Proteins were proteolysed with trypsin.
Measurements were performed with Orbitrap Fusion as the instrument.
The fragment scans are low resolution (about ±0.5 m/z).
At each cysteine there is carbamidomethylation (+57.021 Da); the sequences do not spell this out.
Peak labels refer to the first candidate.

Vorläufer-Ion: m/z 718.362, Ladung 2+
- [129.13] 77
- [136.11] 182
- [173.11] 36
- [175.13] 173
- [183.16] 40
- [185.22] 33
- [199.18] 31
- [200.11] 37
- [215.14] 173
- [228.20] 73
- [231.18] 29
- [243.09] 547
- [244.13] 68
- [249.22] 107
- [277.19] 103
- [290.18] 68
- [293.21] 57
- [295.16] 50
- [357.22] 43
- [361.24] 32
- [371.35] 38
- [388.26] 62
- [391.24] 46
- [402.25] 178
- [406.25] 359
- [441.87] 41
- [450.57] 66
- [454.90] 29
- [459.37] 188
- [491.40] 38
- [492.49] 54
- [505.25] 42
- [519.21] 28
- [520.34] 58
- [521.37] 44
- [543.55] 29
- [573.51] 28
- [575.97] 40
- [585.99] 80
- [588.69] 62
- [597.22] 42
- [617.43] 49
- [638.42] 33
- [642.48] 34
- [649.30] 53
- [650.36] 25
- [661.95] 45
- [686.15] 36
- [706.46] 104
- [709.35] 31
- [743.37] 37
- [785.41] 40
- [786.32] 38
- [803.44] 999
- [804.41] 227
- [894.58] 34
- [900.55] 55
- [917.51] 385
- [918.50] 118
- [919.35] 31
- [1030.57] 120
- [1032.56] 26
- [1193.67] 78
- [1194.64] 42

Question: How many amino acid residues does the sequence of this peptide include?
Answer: A total of 13 residues.

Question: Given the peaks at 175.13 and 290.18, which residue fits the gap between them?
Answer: With a residue mass of 115.03, aspartate (D) matches the gap of 115.05.

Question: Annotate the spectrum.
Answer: imm(Y) at 136.11, y1 at 175.13, a2 at 215.14, b2 at 243.09, y2 at 290.18, b3-18 at 388.26, y8^2+ at 402.25, b3 at 406.25, y9^2+ at 459.37, a4 at 491.40, y4 at 505.25, b4 at 519.21, y6 at 649.30, y6 M+1 at 650.36, y12^2+ at 661.95, y7 at 706.46, p-18^2+ at 709.35, y8-18 at 785.41, y8 at 803.44, y8 M+1 at 804.41, y9-17 at 900.55, y9 at 917.51, y9 M+1 at 918.50, y10 at 1030.57, y11 at 1193.67, y11 M+1 at 1194.64

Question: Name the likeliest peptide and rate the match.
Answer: {"IEYLNPGGSSKDR": "99%"}